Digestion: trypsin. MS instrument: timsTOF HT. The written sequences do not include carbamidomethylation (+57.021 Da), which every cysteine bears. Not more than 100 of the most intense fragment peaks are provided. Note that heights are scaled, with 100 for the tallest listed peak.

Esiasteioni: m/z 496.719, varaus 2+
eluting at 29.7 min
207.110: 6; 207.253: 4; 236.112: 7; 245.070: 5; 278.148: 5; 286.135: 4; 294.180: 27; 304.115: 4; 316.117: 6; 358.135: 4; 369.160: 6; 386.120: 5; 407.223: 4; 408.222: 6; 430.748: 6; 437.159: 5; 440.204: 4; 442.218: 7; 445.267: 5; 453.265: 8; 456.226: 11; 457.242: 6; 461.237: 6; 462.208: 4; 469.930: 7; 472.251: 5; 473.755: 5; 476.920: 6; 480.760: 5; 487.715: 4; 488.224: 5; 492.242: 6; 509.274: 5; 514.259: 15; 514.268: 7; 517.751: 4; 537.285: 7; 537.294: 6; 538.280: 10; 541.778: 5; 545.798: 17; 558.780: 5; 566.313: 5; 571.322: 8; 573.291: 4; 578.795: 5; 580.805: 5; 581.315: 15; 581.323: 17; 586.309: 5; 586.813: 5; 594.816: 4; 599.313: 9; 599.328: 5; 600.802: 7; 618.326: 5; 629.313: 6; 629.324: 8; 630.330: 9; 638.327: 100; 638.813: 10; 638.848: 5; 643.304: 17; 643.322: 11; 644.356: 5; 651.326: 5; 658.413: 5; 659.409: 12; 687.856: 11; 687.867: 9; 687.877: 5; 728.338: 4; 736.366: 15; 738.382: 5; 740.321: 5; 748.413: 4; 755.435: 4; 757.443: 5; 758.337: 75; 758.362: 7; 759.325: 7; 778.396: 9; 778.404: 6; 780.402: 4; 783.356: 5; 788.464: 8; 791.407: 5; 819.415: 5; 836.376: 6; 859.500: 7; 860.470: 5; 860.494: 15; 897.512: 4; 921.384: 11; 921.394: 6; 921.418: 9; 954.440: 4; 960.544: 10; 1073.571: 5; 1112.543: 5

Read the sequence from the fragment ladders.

Neutral mass 991.423 Da (precursor m/z 496.719, 2+).

y ladder (C-terminus first), start = water + proton (19.018):
y2 294.180: +275.162 = tentatively F + K, order unknown
y3 457.242: +163.062 = Y
y4 514.268: +57.026 = G
y5 643.304: +129.036 = E
y6 758.337: +115.033 = D
y7 921.394: +163.057 = Y
From: last y ion; to: whole peptide (MH+); difference: 71.04 = A

Sequence with mass gaps: AYDEGY[275.162 Da].

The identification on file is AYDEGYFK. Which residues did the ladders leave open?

275.162 = FK (calculated 275.163)
Calculated mass 991.429 Da; observed 991.423 Da.

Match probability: 0.99
Peak assignments: 758.34 y6, 294.18 y2, 643.30 y5, 514.27 y4, 207.11 a2, 921.39 y7, 457.24 y3, 740.32 y6-H2O, 487.72 precursor-H2O 2+